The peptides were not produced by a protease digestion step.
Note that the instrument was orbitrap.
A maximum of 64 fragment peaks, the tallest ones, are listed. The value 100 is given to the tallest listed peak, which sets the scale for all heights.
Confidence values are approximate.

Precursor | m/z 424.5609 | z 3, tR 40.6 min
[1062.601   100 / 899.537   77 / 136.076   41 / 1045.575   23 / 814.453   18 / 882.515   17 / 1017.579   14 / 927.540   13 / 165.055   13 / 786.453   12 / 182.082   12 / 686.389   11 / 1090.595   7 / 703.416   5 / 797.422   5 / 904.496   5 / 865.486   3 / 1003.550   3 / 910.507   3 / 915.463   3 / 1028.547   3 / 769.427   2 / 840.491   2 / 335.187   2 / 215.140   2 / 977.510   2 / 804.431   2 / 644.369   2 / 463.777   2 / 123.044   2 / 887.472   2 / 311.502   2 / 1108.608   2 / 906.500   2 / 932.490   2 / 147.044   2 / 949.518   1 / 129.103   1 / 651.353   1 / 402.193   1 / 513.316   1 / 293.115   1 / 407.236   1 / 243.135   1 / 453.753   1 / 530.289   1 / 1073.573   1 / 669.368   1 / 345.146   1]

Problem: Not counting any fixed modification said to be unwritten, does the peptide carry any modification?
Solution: No.

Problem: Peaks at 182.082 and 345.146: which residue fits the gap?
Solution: Observed 163.064, residue mass 163.063, matched to tyrosine (Y).

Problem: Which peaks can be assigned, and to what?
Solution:
y1 182.082
y2 345.146
b3 402.193
b4 530.289
b5 686.389
b6 814.453
b7 927.540
b8 1090.595
b5-NH3 669.368
b5-NH3^2 335.187
b6-NH3 797.422
b7-NH3 910.507
b8-NH3 1073.573
a6 786.453
a7 899.537
a8 1062.601
immonium Y 136.076

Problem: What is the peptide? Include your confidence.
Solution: RMNKRQLYY
ID confidence: very high, 99%

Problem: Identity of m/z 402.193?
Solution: The m/z 402.193 peak is b3, meaning the first 3 residues (RMN), charge 1+.

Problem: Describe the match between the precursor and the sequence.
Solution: Expected m/z 424.5608; deviation +0.3 ppm.

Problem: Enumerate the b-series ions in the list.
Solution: b3, b4, b5, b6, b7 and b8.